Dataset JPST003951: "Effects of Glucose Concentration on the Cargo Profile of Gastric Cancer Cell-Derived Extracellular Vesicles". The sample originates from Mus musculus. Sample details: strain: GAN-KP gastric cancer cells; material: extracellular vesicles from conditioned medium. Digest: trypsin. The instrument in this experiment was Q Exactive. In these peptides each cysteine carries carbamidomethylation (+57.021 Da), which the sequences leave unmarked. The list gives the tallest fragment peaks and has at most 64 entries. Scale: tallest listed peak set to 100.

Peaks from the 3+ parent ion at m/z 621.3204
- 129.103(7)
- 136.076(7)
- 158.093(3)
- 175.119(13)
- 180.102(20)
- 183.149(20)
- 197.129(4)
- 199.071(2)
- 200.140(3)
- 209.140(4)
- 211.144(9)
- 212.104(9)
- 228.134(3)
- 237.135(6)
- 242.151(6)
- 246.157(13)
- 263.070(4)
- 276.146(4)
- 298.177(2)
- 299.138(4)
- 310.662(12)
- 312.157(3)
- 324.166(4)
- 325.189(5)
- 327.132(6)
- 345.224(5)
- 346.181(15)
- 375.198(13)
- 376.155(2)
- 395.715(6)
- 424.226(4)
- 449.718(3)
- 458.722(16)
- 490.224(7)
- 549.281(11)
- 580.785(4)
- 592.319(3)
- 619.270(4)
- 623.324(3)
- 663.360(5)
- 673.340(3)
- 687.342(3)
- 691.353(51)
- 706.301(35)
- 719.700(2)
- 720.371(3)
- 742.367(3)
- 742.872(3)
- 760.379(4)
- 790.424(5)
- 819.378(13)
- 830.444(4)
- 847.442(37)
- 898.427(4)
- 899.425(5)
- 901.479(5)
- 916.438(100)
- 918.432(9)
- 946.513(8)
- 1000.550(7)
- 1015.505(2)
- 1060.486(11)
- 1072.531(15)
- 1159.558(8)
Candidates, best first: {"HVSPAGAAVGVPLSEDEAR": "near certain, 99%"}
Mods: none; Formula: C79H128N24O28; Mass error: +3.4 ppm; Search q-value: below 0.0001; Organism: Mus musculus; Observed mass: 1860.939 Da; Residues the ladder does not order: H1-V2, P4-G6
Annotation: 175.12 y1, 246.16 y2, 375.20 y3, 490.22 y4, 619.27 y5, 706.30 y6, 819.38 y7, 916.44 y8, 458.72 y8++, 1015.51 y9, 1072.53 y10, 237.14 b2, 324.17 b3, 549.28 b6, 310.66 b7++, 691.35 b8, 346.18 b8++, 790.42 b9, 395.72 b9++, 847.44 b10, 424.23 b10++, 946.51 b11, 158.09 y1-NH3, 898.43 y8-H2O, 449.72 y8-H2O++, 673.34 b8-H2O, 209.14 a2, 663.36 a8, 183.15 PL-CO internal, 197.13 VP internal, 211.14 PL internal, 228.13 AVG internal, 242.15 AAV internal, 298.18 PLS internal